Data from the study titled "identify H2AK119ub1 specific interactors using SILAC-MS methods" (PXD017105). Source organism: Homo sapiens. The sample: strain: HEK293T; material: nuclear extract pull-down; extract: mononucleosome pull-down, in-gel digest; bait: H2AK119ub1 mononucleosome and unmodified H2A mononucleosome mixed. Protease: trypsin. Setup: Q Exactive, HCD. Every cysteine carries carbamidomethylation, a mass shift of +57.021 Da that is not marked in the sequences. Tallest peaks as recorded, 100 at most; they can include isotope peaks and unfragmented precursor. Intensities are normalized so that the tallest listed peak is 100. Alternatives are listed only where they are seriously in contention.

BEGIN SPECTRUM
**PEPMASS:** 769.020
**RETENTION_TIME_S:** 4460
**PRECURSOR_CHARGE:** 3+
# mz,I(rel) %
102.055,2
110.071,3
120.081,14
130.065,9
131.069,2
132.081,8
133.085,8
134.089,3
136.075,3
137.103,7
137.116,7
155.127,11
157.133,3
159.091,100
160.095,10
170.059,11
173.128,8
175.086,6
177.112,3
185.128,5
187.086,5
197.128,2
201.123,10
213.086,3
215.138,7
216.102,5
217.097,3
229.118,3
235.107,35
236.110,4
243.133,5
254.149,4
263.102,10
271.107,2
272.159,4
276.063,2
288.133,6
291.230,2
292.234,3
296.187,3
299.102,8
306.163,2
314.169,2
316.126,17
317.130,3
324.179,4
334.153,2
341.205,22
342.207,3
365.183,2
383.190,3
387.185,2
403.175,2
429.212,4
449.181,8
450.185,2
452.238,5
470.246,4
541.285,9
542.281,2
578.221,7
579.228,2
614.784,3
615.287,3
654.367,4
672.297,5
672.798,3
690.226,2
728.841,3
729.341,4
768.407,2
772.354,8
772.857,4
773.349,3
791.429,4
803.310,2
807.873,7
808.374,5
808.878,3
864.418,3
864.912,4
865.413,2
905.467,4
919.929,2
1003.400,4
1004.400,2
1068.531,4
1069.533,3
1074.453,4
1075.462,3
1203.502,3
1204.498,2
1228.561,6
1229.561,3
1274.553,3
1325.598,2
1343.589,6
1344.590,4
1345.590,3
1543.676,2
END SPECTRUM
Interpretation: DFWELASLDCYNHLAEWK(+8)
Confidence: secure
Molecular formula: C100[13C]6H145N23[15N]2O31S; Calculated mass: 2304.0401 Da; Backbone bonds with an ion: 16 of 17; Precursor neutral mass: 2304.038 Da; Order not fixed by the main ion series: D1-F2
Marked peaks: {"155.127": "y1", "341.205": "y2", "470.246": "y3", "541.285": "y4", "654.367": "y5", "791.429": "y6", "905.467": "y7", "1068.531": "y8", "1228.561": "y9", "614.784": "y9^2", "1343.589": "y10", "672.297": "y10^2", "728.841": "y11^2", "772.354": "y12^2", "807.873": "y13^2", "864.418": "y14^2", "263.102": "b2", "449.181": "b3", "578.221": "b4", "137.116": "y1-H2O", "324.179": "y2-NH3", "452.238": "y3-H2O", "919.929": "y15-H2O^2", "235.107": "a2", "157.133": "internal-LA-CO", "173.128": "internal-SL-CO", "185.128": "internal-LA", "201.123": "internal-SL", "215.138": "internal-EL-CO", "229.118": "internal-LD", "243.133": "internal-EL", "254.149": "internal-LAS-H2O", "272.159": "internal-LAS", "276.063": "internal-DC", "288.133": "internal-WE-CO", "314.169": "internal-ELA", "316.126": "internal-WE", "334.153": "internal-FW", "387.185": "internal-ASLD", "429.212": "internal-WEL", "102.055": "imm. E", "110.071": "imm. H", "120.081": "imm. F", "136.075": "imm. Y", "159.091": "imm. W", "160.095": "imm. W M+1", "236.110": "a2 M+1", "317.130": "internal-WE M+1", "342.207": "y2 M+1", "450.185": "b3 M+1", "579.228": "b4 M+1", "615.287": "y9^2 M+1", "672.798": "y10^2 M+1", "729.341": "y11^2 M+1", "772.857": "y12^2 M+1", "808.374": "y13^2 M+1", "808.878": "y13^2 M+2", "1069.533": "y8 M+1", "1229.561": "y9 M+1", "1344.590": "y10 M+1", "1345.590": "y10 M+2"}